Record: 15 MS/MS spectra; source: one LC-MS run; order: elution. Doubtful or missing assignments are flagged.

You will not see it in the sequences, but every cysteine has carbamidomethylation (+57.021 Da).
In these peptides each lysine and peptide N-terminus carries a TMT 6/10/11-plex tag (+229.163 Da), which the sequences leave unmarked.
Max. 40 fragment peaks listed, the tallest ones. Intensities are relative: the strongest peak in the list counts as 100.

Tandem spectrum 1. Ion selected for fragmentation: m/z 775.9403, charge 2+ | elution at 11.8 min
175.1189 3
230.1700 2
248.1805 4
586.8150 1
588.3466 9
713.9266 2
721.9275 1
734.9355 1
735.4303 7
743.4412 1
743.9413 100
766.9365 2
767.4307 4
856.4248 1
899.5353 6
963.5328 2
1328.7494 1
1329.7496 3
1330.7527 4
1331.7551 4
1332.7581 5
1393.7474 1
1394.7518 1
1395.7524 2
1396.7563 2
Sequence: GM[Oxidation]KGDTVNVR
Confidence: tentative, 60%
Peak assignments: prec-CH4SO++ 743.9413; y5+ 588.3466; b5-CH4SO+ 899.5353; prec-NH3++ 767.4307; y1+ 175.1189; b5+ 963.5328; whole tag 230.1700; prec-H2O++ 766.9365

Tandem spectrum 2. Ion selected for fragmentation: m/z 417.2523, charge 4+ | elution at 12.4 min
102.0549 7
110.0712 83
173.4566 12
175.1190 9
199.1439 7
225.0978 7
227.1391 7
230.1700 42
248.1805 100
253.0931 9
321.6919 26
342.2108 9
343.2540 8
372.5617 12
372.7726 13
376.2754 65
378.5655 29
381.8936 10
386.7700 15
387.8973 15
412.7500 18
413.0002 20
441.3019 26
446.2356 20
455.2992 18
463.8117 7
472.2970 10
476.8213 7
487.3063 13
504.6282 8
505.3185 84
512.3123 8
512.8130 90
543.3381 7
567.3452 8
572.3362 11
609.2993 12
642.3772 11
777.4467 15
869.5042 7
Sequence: IELPTQLHEK
Confidence: fairly confident, 95%
Molecular formula: C70[13C]8H130N16[15N]2O21
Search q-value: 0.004
Peak assignments: y2+ 505.3185; immonium H 110.0712; y1+ 376.2754; whole tag 230.1700; y3++ 321.6919; prec-NH3++++ 413.0002; prec-H2O++++ 412.7500; y2-H2O+ 487.3063; b8-H2O++ 572.3362; y3+ 642.3772; b2+ 472.2970; b1+ 343.2540; immonium E 102.0549

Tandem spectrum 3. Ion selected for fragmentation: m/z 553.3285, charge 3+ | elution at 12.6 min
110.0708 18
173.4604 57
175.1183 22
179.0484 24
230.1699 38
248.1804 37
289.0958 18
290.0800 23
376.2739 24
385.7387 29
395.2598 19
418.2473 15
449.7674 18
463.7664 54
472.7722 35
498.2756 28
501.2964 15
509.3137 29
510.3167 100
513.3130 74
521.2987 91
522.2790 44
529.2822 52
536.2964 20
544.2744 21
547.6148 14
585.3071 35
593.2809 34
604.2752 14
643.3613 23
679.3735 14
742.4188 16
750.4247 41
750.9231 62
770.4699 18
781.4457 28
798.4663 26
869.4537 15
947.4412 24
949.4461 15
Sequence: TSPQPESGIKR
Confidence: fairly confident, 90%
Molecular formula: C66[13C]8H126N18[15N]2O22
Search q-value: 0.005
Source protein: RILP-like protein 1 (RILPL1, Q5EBL4)
Peak assignments: whole tag 230.1699; b4+ 643.3613; y1+ 175.1183; y5++ 395.2598; b10++ 742.4188; b6+ 869.4537; b2+ 418.2473

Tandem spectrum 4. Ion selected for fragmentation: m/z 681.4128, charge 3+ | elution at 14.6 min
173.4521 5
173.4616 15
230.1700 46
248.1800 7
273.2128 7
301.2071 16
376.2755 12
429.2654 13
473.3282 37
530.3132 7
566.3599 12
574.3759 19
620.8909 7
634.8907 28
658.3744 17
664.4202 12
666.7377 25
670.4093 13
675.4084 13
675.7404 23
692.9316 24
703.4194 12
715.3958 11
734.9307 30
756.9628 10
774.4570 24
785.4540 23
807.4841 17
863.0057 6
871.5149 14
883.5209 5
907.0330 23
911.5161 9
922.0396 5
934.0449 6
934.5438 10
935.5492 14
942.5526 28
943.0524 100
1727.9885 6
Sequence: AQTQGPVKAETPK
Confidence: confident, 99%
Molecular formula: C82[13C]12H159N20[15N]3O26
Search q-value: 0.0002
Source protein: IQ domain-containing protein N (IQCN, Q9H0B3)
Peak assignments: whole tag 230.1700; y2+ 473.3282; b10++ 734.9307; b8++ 634.8907; y9++ 692.9316; y5+ 774.4570; prec-NH3+++ 675.7404; b11++ 785.4540; y3+ 574.3759; b4+ 658.3744; y11++ 807.4841; b1+ 301.2071; y12++ 871.5149; prec-H2O+++ 675.4084; b9++ 670.4093; b2+ 429.2654; y1+ 376.2755; y4+ 703.4194; y6++ 566.3599; y8++ 664.4202; b5+ 715.3958; y10++ 756.9628; b7+ 911.5161; a1+ 273.2128; b3+ 530.3132; y12-NH3++ 863.0057; a7+ 883.5209

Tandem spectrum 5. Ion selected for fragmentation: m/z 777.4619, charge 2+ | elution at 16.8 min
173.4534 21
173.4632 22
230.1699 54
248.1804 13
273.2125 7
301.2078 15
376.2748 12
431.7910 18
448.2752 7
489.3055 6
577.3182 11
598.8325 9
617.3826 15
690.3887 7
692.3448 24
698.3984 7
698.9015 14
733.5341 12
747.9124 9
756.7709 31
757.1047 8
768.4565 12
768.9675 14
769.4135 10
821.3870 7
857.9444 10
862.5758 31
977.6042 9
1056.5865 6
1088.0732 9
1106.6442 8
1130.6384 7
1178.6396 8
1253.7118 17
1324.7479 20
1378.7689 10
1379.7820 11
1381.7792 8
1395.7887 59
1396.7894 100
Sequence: AFEDEKK
Confidence: confident, 99%
Molecular formula: C62[13C]12H119N12[15N]3O20
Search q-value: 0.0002
Source protein: Proliferation-associated protein 2G4 (PA2G4, Q9UQ80)
Peak assignments: whole tag 230.1699; y3+ 862.5758; b4+ 692.3448; y6+ 1253.7118; b1+ 301.2078; prec-H2O++ 768.4565; y2+ 733.5341; y1+ 376.2748; b3+ 577.3182; y4+ 977.6042; b6+ 1178.6396; y5+ 1106.6442; b5+ 821.3870; a1+ 273.2125; b2+ 448.2752; y4++ 489.3055

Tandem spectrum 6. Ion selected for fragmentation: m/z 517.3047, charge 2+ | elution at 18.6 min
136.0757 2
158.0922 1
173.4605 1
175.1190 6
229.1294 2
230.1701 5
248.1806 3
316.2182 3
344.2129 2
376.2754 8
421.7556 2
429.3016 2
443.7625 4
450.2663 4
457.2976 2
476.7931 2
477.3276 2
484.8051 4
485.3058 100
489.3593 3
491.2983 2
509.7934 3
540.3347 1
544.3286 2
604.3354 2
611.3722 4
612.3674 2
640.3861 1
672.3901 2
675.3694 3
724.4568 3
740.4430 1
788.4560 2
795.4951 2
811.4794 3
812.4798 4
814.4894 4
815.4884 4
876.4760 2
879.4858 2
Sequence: NLM[Oxidation]ALAR
Confidence: fairly confident, 90%
Molecular formula: C41[13C]4H81N12[15N]O12S
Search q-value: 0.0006
Source protein: Synaptic vesicle membrane protein VAT-1 homolog (VAT1, Q99536)
Peak assignments: prec-CH4SO++ 485.3058; y1+ 175.1190; whole tag 230.1701; b4-CH4SO+ 611.3722; b5-CH4SO+ 724.4568; b4+ 675.3694; a1+ 316.2182; b6-CH4SO+ 795.4951; b2+ 457.2976; a2+ 429.3016; y2-NH3+ 229.1294; b3+ 604.3354; b1+ 344.2129; b5+ 788.4560; y1-NH3+ 158.0922; b3-CH4SO+ 540.3347

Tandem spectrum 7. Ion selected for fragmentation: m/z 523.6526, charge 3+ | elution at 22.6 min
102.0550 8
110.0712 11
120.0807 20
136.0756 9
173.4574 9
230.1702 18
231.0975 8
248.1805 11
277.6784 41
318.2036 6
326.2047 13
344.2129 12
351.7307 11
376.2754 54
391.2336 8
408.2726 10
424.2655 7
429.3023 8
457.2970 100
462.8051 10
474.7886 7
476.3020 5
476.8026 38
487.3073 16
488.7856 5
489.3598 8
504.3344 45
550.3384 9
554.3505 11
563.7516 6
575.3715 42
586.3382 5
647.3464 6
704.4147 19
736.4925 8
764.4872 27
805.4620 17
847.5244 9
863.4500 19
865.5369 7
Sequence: NLPPLTEAQK
Confidence: confident, 99%
Molecular formula: C65[13C]8H123N15[15N]2O20
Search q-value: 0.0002
Source protein: COP9 signalosome complex subunit 7a (COPS7A, Q9UBW8)
Peak assignments: b2+ 457.2970; y1+ 376.2754; y2+ 504.3344; y3+ 575.3715; b5+ 764.4872; y4+ 704.4147; whole tag 230.1702; y5+ 805.4620; y2-NH3+ 487.3073; b1+ 344.2129; b3+ 554.3505; b6-H2O+ 847.5244; internal TE 231.0975; a2+ 429.3023; immonium E 102.0550; a5+ 736.4925; b6+ 865.5369

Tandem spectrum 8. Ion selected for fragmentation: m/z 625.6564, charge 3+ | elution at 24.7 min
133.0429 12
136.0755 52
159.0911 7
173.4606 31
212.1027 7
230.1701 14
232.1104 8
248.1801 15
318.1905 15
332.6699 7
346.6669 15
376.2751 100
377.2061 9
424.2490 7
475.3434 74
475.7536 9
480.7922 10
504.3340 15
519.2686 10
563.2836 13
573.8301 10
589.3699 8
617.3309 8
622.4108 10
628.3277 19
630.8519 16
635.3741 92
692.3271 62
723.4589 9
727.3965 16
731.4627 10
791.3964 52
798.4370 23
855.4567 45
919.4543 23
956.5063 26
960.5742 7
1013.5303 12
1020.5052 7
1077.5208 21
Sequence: M[Oxidation]WEVQTGYCVK
Confidence: confident, 99%
Molecular formula: C78[13C]8H133N17[15N]2O23S2
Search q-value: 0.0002
Source protein: Platelet-activating factor acetylhydrolase IB subunit beta (PAFAH1B1, P43034)
Peak assignments: y1+ 376.2751; y3+ 635.3741; y2+ 475.3434; b3+ 692.3271; b4+ 791.3964; immonium Y 136.0755; y5+ 855.4567; y6+ 956.5063; b5+ 919.4543; y4+ 798.4370; b7+ 1077.5208; b3-CH4SO+ 628.3277; b4-CH4SO+ 727.3965; y3++ 318.1905; whole tag 230.1701; b2+ 563.2836; b7-CH4SO+ 1013.5303; immonium C(cam) 133.0429; b1+ 377.2061; immonium W 159.0911; b6+ 1020.5052

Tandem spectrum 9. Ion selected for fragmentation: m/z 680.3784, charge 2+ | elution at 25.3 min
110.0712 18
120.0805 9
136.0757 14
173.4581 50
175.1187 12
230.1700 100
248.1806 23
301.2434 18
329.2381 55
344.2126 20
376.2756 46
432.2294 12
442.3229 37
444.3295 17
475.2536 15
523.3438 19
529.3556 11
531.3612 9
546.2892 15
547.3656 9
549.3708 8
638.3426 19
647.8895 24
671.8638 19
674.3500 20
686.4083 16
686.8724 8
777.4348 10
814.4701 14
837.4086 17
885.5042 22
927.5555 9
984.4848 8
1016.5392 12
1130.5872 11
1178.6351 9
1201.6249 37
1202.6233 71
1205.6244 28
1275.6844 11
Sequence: NMAQYFK
Confidence: confident, 99%
Molecular formula: C57[13C]8H100N12[15N]2O15S
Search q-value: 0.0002
Source protein: 1-phosphatidylinositol 4,5-bisphosphate phosphodiesterase gamma-1 (PLCG1, P19174)
Peak assignments: whole tag 230.1700; y1+ 376.2756; y5+ 885.5042; b1+ 344.2126; b4+ 674.3500; prec-NH3++ 671.8638; y2+ 523.3438; b5+ 837.4086; y3+ 686.4083; b3+ 546.2892; b2+ 475.2536; immonium Y 136.0757; y4+ 814.4701; y6+ 1016.5392; immonium F 120.0805; b6+ 984.4848

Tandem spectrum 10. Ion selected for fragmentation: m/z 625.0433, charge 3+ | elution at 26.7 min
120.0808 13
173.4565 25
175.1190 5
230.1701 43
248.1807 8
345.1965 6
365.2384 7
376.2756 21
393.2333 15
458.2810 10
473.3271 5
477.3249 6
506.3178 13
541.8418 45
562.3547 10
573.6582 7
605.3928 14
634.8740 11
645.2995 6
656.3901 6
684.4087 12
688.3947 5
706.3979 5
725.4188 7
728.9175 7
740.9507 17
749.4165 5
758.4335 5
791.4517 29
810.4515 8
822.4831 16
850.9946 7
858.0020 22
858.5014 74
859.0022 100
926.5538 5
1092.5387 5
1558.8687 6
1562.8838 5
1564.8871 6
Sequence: YLVADKYWK
Confidence: confident, 99%
Molecular formula: C83[13C]12H144N15[15N]3O20
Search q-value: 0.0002
Source protein: Lysosomal Pro-X carboxypeptidase (PRCP, P42785)
Peak assignments: y4++ 541.8418; whole tag 230.1701; b5+ 791.4517; y1+ 376.2756; y8++ 740.9507; b1+ 393.2333; b2+ 506.3178; y7++ 684.4087; y6++ 634.8740; y2+ 562.3547; y3+ 725.4188; a1+ 365.2384; b7++ 656.3901

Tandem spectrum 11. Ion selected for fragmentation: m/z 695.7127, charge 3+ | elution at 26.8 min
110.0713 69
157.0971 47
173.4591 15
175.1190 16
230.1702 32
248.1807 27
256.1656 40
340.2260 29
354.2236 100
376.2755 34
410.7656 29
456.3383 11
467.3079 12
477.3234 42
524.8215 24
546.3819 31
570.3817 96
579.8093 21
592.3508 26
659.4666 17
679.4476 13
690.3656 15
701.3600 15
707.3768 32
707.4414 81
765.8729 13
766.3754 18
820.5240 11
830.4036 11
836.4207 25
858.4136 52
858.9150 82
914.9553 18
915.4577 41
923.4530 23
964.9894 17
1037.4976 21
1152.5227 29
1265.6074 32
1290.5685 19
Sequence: LLNHILDNSEDDTK
Confidence: confident, 99%
Molecular formula: C84[13C]8H151N21[15N]2O31
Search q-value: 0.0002
Source protein: Proteasome activator complex subunit 4 (PSME4, Q14997)
Peak assignments: b4++ 354.2236; b3+ 570.3817; b4+ 707.4414; immonium H 110.0713; y2+ 477.3234; y1+ 376.2755; y9+ 1265.6074; y4+ 707.3768; whole tag 230.1702; b5++ 410.7656; y8+ 1152.5227; y3+ 592.3508; y5+ 836.4207; b7++ 524.8215; y6+ 923.4530; y7+ 1037.4976; a4+ 679.4476; b6++ 467.3079; b2+ 456.3383; b5+ 820.5240

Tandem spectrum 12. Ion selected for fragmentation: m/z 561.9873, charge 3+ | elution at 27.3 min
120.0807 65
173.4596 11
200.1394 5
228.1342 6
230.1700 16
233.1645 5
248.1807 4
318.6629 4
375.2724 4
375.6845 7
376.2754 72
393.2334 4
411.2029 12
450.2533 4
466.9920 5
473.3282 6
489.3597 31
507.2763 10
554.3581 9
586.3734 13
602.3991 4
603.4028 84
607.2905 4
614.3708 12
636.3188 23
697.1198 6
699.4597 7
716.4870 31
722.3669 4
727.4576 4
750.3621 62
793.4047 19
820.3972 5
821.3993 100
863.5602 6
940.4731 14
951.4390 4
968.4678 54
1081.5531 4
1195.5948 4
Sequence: YGGENAFINIK
Confidence: confident, 99%
Molecular formula: C72[13C]8H124N16[15N]2O21
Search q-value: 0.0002
Source protein: Parkin coregulated gene protein (PACRG, Q96M98)
Peak assignments: b6+ 821.3993; y3+ 603.4028; y1+ 376.2754; immonium F 120.0807; b5+ 750.3621; b7+ 968.4678; y2+ 489.3597; y4+ 716.4870; b4+ 636.3188; a6+ 793.4047; whole tag 230.1700; a7+ 940.4731; y3-NH3+ 586.3734; b3+ 507.2763; y4-NH3+ 699.4597; internal IN 228.1342; y5+ 863.5602; internal IN-CO 200.1394; a5+ 722.3669; b8+ 1081.5531; b9+ 1195.5948; b7-NH3+ 951.4390; b1+ 393.2334; b2+ 450.2533

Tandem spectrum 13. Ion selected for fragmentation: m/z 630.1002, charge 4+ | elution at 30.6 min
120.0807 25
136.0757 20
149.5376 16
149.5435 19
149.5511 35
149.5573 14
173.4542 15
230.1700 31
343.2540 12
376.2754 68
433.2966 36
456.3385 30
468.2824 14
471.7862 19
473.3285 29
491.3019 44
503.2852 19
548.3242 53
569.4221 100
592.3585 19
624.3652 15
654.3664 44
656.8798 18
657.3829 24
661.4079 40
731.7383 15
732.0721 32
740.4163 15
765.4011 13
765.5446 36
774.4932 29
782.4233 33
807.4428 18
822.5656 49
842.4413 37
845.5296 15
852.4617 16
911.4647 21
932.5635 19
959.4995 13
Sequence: LILPVGPAGGNQM[Oxidation]LEQYDK
Confidence: confident, 99%
Molecular formula: C107[13C]8H187N25[15N]2O33S
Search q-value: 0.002
Source protein: Protein-L-isoaspartate(D-aspartate) O-methyltransferase (PCMT1, P22061)
Peak assignments: b3+ 569.4221; y1+ 376.2754; b6+ 822.5656; y3+ 654.3664; y2+ 491.3019; b5+ 765.5446; y4+ 782.4233; whole tag 230.1700; b2+ 456.3385; y5+ 911.4647; immonium Y 136.0757; y4-NH3+ 765.4011; b1+ 343.2540

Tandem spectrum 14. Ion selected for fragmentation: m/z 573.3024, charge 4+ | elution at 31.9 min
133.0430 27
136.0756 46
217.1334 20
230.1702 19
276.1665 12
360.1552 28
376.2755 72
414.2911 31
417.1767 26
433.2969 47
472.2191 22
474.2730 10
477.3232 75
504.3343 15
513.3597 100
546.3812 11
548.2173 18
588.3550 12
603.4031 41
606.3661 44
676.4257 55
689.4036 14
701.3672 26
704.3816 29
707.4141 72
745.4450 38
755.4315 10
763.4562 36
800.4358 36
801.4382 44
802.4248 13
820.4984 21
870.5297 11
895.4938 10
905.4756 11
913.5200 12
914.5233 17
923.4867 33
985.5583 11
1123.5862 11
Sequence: IAVYSCPFDGMITETK
Confidence: confident, 99%
Molecular formula: C97[13C]8H166N20[15N]2O30S2
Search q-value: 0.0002
Source protein: T-complex protein 1 subunit theta (CCT8, P50990)
Peak assignments: b3+ 513.3597; y2+ 477.3232; y1+ 376.2755; y4+ 707.4141; b4+ 676.4257; immonium Y 136.0756; y3+ 606.3661; b5-H2O+ 745.4450; b5+ 763.4562; b6+ 923.4867; b2+ 414.2911; internal PFD 360.1552; immonium C(cam) 133.0430; internal PFDG 417.1767; y5+ 820.4984; whole tag 230.1702; internal PFDGM 548.2173; y4-H2O+ 689.4036; y3-H2O+ 588.3550; y8+ 1123.5862; b6-H2O+ 905.4756; a6+ 895.4938
Probable co-eluting peptide: NIEDVIAQGIGK [z=3] - y2+ 433.2969; y3+ 546.3812; y4+ 603.4031; b4+ 701.3672; b5+ 800.4358; b6+ 913.5200

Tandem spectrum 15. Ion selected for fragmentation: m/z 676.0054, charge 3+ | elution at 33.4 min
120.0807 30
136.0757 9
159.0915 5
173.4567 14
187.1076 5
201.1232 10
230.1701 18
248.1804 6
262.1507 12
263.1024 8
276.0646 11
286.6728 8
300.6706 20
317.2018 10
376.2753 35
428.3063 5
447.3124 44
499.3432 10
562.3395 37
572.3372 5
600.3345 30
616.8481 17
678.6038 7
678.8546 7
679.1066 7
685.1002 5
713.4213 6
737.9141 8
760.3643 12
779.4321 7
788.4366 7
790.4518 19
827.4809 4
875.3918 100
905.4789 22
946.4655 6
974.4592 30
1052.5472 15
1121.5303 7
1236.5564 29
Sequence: SPWCDVFDIDDAK
Confidence: confident, 99%
Molecular formula: C85[13C]8H138N18[15N]2O28S
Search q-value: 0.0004
Source protein: Multiple inositol polyphosphate phosphatase 1 (MINPP1, Q9UNW1)
Peak assignments: b5+ 875.3918; y2+ 447.3124; y3+ 562.3395; y1+ 376.2753; b6+ 974.4592; b3+ 600.3345; immonium F 120.0807; b8+ 1236.5564; y6+ 905.4789; y5+ 790.4518; whole tag 230.1701; y7+ 1052.5472; b4+ 760.3643; internal CD 276.0646; b1+ 317.2018; internal FD 263.1024; b7+ 1121.5303; a6+ 946.4655; a3+ 572.3372; immonium W 159.0915

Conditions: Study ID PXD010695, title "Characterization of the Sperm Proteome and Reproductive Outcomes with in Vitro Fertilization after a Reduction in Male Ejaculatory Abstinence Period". The sample is from Homo sapiens. Conditions of this sample: material: sperm from semen; clinical group: normal. Proteins were proteolysed with trypsin. Fragmentation was carried out by HCD, with Orbitrap Fusion as the instrument.